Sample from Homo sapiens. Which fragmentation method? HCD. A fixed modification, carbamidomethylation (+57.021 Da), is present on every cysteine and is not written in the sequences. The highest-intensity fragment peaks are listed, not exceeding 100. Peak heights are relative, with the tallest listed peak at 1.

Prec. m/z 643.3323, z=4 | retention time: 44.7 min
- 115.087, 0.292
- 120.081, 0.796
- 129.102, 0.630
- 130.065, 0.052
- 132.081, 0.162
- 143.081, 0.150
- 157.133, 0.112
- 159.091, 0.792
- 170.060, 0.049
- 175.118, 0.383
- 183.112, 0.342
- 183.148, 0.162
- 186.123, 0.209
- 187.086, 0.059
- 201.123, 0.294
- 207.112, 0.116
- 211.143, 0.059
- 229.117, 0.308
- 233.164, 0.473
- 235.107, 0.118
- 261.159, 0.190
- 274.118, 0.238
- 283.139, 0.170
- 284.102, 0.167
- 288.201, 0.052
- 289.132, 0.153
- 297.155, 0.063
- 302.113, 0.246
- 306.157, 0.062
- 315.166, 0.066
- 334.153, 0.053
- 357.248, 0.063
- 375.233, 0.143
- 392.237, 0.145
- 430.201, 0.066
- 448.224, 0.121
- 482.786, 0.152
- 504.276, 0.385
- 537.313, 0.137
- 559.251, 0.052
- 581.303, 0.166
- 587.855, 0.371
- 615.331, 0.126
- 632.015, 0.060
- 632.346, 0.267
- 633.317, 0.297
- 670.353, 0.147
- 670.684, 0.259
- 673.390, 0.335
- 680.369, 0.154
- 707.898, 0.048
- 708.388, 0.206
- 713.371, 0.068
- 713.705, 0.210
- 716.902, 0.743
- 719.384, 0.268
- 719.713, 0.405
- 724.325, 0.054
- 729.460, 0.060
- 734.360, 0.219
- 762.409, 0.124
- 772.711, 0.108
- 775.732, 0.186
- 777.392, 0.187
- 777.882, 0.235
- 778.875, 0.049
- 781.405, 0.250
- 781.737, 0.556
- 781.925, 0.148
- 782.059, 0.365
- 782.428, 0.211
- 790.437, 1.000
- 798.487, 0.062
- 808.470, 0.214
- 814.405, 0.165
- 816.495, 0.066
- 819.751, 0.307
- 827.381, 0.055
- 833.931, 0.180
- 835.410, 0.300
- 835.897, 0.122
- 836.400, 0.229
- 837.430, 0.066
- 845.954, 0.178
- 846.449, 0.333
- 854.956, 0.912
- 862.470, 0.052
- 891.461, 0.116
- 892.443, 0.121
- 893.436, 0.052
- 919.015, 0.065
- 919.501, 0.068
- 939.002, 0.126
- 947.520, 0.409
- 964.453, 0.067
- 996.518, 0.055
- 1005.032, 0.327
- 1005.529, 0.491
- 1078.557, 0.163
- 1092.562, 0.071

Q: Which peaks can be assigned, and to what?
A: y1 +R at 175.12; y8++ at 482.79; y10++ +PI at 587.86; y10+++ at 392.24; y12++ +GN at 673.39; y13++ +S at 716.90; y14++ +F at 790.44; y15++ +E at 854.96; y16++ +K at 919.02; y17++ +G at 947.52; y17+++ at 632.02; y18++ +D at 1005.03; y18+++ at 670.35; y19++ +F at 1078.56; y19+++ at 719.38; y20+++ +W at 781.41; y21+++ +D at 819.75; b2 +ID at 229.12; y13-H2O++ at 707.90; y13-NH3++ at 708.39; y14-NH3++ at 781.93; y15-H2O++ at 845.95; y15-NH3++ at 846.45; y17-NH3++ at 939.00; y18-NH3++ at 996.52; a2 at 201.12; internal PI-CO at 183.15; internal GK at 186.12; internal FS-CO at 207.11; internal PI at 211.14; internal FS at 235.11; internal DW-CO at 274.12; internal GKE-H2O at 297.16; internal DW at 302.11; internal WF-CO at 306.16; internal GKE at 315.17; internal WF at 334.15; imm. F at 120.08; imm. W at 159.09; y18+++ M+1 at 670.68; y19+++ M+1 at 719.71; y20+++ M+1 at 781.74; y14-NH3++ M+1 at 782.43; y18++ M+1 at 1005.53

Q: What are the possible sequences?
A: IDWFDGKEFSGNPIKVSFATRR (confidence 0.99)

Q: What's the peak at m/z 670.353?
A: m/z 670.353 represents y18+++, namely the last 18 residues (DGKEFSGNPIKVSFATRR), charge 3+.

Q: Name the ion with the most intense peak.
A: m/z 790.437 is due to y14++, that is, the last 14 residues (FSGNPIKVSFATRR), charge 2+.

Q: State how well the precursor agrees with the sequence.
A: The m/z calculates to 643.3342, so the error is -3.0 ppm.